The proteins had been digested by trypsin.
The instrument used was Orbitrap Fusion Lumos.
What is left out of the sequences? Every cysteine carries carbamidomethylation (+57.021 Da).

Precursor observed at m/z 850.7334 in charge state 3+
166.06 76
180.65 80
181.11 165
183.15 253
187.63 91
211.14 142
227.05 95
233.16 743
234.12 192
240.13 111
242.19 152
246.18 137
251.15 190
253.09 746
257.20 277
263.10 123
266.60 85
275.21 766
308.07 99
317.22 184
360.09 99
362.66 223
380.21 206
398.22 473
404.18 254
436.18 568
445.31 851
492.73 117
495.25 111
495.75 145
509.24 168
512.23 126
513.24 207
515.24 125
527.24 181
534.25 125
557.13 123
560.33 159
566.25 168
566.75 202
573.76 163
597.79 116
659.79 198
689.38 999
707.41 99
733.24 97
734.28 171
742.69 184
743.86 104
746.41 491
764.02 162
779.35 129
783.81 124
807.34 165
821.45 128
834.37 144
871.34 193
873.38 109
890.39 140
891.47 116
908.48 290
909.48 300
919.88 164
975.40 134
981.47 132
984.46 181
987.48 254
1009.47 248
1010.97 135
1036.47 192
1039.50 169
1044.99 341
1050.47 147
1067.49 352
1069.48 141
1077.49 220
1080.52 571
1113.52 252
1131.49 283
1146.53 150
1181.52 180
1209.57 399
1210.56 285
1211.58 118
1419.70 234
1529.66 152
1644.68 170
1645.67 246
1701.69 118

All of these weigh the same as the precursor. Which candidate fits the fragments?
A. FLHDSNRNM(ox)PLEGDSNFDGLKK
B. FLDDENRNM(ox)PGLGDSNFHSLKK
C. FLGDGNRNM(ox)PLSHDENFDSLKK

A, FLHDSNRNM(ox)PLEGDSNFDGLKK.

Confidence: 99%
Peak annotations: 233.16 [a2], 257.20 [y2-H2O], 275.21 [y2], 380.21 [b3-H2O], 398.22 [b3], 445.31 [y4], 492.73 [b8^2], 512.23 [int. PLEGD], 513.24 [b4], 560.33 [y5], 566.25 [b9^2], 566.75 [b9^2 13C], 707.41 [y6], 764.02 [y20^3], 821.45 [y7], 908.48 [y8], 909.48 [y8 13C], 984.46 [b8], 1010.97 [y18-NH3^2], 1067.49 [b9-CH4SO], 1080.52 [y10], 1131.49 [b9], 1209.57 [y11], 1419.70 [y13]